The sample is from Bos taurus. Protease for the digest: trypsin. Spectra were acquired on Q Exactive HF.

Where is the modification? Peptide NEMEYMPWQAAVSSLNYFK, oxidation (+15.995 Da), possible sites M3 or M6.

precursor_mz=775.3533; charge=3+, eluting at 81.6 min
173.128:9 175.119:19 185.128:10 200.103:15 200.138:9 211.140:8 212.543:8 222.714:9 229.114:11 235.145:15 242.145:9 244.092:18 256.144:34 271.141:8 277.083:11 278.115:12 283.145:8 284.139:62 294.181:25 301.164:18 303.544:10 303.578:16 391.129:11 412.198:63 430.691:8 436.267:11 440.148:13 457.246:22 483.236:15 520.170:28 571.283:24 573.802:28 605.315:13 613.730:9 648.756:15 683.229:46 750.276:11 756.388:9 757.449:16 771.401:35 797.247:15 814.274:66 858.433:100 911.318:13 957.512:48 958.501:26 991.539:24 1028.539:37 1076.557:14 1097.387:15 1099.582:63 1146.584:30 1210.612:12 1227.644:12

Compatible with b3 at 391.129, b4 at 520.170 and b5 at 683.229: M3. Not compatible: M6. Answer: M3 (NEM[Oxidation]EYMPWQAAVSSLNYFK).

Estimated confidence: firm, 99%
Explained peaks: {"294.181": "y2 +FK", "457.246": "y3 +Y", "571.283": "y4 +N", "771.401": "y6 +SL", "858.433": "y7 +S", "957.512": "y8 +V", "1028.539": "y9 +A", "1099.582": "y10 +A", "1227.644": "y11 +Q", "244.092": "b2 +NE", "391.129": "b3 +M[Oxidation]", "520.170": "b4 +E", "683.229": "b5 +Y", "814.274": "b6 +M", "911.318": "b7 +P", "1097.387": "b8 +W", "1210.612": "y11-NH3", "605.315": "y11-H2O^2", "750.276": "b6-CH4SO", "797.247": "b6-NH3", "200.103": "internal QA", "256.144": "internal PW-CO", "271.141": "internal QAA", "277.083": "internal EM[Oxidation]", "278.115": "internal NY", "284.139": "internal PW", "412.198": "internal PWQ", "440.148": "internal M[Oxidation]EY", "483.236": "internal PWQA"}